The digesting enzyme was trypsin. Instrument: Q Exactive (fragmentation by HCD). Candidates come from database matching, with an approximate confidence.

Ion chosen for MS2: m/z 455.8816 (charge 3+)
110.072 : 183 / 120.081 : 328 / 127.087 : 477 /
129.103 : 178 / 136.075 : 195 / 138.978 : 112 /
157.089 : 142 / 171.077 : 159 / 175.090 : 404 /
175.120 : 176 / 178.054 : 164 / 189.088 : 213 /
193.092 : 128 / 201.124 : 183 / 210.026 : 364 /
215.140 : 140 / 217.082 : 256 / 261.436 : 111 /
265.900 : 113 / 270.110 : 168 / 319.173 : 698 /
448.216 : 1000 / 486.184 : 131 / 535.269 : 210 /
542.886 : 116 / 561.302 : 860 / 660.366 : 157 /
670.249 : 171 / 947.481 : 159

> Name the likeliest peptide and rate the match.
AMSEEGTVLEGSR
Certainty: 99%
Next best: nothing close

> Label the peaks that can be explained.
175.120  y(1)
319.173  y(3)
448.216  y(4)
561.302  y(5)
660.366  y(6)
947.481  y(9)
175.090  a(2)
189.088  int SE-CO
201.124  int TV
217.082  int SE

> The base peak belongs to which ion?
The m/z 448.216 peak is y(4), meaning the last 4 residues (EGSR), charge 1+.

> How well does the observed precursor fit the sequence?
Calculation gives m/z 455.8820, hence an error of -0.9 ppm.